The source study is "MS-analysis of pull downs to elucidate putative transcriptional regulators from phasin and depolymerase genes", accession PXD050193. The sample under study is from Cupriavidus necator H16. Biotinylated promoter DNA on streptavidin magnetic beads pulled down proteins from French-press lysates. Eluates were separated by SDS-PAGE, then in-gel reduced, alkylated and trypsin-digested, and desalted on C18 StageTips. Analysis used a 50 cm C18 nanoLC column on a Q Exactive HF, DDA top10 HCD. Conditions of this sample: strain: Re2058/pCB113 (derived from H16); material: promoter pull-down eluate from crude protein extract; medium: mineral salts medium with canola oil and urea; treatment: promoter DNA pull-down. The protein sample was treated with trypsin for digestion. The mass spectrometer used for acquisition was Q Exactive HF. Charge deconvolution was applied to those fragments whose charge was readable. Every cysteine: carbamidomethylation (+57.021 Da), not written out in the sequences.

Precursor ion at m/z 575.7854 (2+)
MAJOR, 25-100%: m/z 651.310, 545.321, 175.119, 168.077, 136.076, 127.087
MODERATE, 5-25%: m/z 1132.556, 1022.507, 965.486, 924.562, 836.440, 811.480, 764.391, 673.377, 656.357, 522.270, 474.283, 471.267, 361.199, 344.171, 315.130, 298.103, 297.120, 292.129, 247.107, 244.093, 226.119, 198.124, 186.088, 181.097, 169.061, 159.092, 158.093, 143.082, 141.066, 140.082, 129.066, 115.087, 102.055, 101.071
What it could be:
#1 QGEYQALWR	99%
Modified residues: none | Bond coverage: 8 of 8 | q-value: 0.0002 | Protein match: Beta protein (H16_A0011, Q0KFQ8) | Location: 61-69 | Protein's organism: Cupriavidus necator | Stretches of unproven order: none
Fragment annotation:
- a1, 101.071
- immonium E, 102.055
- immonium Y, 136.076
- a2, 158.093
- immonium W, 159.092
- b2-H2O, 168.077
- b2-NH3, 169.061
- y1, 175.119
- b2, 186.088
- YQ internal, 292.129
- b3-H2O, 297.120
- b3-NH3, 298.103
- b3, 315.130
- y2-NH3, 344.171
- y2, 361.199
- y3, 474.283
- y4, 545.321
- y5-NH3, 656.357
- y5, 673.377
- y6, 836.440
- y7, 965.486
- y8, 1022.507